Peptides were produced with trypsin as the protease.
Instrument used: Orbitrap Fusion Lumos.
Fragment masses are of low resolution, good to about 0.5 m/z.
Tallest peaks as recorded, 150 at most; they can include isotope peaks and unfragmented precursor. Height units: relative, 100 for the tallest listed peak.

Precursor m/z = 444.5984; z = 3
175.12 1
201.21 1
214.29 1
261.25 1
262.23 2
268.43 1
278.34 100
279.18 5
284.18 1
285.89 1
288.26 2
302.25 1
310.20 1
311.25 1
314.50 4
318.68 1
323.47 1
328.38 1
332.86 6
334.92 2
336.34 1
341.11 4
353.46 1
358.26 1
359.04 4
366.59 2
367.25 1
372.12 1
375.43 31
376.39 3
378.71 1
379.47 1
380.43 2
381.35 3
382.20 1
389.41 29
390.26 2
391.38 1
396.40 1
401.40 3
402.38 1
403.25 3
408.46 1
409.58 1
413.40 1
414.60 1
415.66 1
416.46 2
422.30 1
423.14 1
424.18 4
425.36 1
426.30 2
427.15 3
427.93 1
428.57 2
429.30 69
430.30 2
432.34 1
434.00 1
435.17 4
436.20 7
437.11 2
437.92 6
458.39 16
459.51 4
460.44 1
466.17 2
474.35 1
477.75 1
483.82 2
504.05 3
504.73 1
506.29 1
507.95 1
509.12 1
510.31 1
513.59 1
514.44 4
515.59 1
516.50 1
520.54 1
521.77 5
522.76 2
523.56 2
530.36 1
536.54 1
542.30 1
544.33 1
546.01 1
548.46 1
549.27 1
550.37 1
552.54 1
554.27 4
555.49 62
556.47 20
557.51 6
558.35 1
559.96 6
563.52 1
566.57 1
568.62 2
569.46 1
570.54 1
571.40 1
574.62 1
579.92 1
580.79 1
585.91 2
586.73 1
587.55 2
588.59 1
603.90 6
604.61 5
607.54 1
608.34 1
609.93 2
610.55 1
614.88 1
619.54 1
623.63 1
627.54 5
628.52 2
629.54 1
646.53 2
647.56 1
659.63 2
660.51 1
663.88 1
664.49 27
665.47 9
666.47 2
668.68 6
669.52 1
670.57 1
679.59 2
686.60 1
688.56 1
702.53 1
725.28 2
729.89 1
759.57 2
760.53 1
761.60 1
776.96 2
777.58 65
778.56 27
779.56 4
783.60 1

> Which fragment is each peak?
| m/z | ion |
|---|---|
| 278.34 | y5++ |
| 332.86 | b7++ |
| 334.92 | y6++ |
| 389.41 | b8++ |
| 401.40 | y3 |
| 437.92 | b9++ |
| 458.39 | y4 |
| 459.51 | y4 13C |
| 555.49 | y5 |
| 556.47 | y5 13C |
| 609.93 | y12++ |
| 664.49 | b7 |
| 665.47 | b7 13C |
| 668.68 | y6 |
| 669.52 | y6 13C |
| 759.57 | b8-H2O |
| 760.53 | b8-H2O 13C |
| 777.58 | b8 |
| 778.56 | b8 13C |

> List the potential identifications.
#1 IGAHGIDIPGLIR, probability 99%

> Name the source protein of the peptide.
Protein phosphatase methylesterase 1 (SELMODRAFT_415578, D8RWK3), residues 321 to 333 (not unique: other genes encoding it, 2).

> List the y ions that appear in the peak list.
y3, y4, y5, y6 and y12.

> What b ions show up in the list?
b7, b8 and b9.

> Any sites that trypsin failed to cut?
It has none.